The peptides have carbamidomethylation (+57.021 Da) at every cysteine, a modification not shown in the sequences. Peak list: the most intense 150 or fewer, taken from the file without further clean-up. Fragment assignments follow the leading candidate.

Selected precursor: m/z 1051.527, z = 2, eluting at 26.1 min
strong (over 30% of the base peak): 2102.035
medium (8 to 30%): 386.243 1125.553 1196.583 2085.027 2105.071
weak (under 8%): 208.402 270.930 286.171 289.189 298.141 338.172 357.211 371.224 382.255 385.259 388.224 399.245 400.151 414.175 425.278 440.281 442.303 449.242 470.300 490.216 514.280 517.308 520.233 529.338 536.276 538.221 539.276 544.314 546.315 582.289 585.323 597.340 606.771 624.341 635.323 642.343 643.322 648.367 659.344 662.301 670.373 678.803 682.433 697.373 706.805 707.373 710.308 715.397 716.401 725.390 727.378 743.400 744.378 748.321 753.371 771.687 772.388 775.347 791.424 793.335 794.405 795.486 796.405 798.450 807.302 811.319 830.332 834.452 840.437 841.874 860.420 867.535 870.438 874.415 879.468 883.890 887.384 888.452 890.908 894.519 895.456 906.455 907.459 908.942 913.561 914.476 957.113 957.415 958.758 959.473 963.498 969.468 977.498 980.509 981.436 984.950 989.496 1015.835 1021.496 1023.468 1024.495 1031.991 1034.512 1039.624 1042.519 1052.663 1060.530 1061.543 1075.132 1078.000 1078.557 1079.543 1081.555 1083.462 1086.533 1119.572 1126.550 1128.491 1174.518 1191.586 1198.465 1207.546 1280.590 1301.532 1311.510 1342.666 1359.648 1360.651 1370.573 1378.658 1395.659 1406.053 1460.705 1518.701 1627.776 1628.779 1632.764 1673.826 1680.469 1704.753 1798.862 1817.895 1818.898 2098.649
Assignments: 289.189 -> y3; 386.243 -> y4; 544.314 -> y6; 707.373 -> y7; 794.405 -> y8; 895.456 -> y9; 1024.495 -> y10; 1125.553 -> y11; 1196.583 -> y12; 1359.648 -> y13; 1460.705 -> y14; 1632.764 -> y16; 908.942 -> y18++; 286.171 -> b3; 470.300 -> b5; 585.323 -> b6; 642.343 -> b7; 743.400 -> b8; 906.455 -> b9; 977.498 -> b10; 1078.557 -> b11; 1395.659 -> b14; 1798.862 -> y18-H2O; 624.341 -> b7-H2O; 725.390 -> b8-H2O; 888.452 -> b9-H2O; 959.473 -> b10-H2O; 1060.530 -> b11-H2O; 1627.776 -> b16-H2O; 442.303 -> a5; 715.397 -> a8; 1042.519 -> parent-H2O++; 2102.035 -> parent; 1126.550 -> y11 isotope; 1360.651 -> y13 isotope; 1628.779 -> b16-H2O isotope
Sequence: SVVLADGTYATETSYSAPAAK
Probability: 99%
Bonds covered: 14 of 20 | Order not shown by the fragments: S1-V3, L4-A5, S16-A17, A19-K21

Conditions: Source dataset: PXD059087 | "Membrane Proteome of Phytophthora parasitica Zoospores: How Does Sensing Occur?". The sample under study is from Phytophthora nicotianae. The sample: material: zoospore cell body membrane fraction; time: zoospore stage; medium: V8 liquid medium, then 2% water agar for 7 days, zoospores released in water; extract: membrane-enriched (Mem-PER), SDS-PAGE gel band in-gel tryptic digest. The sample was digested using trypsin. Spectrometer: timsTOF Pro.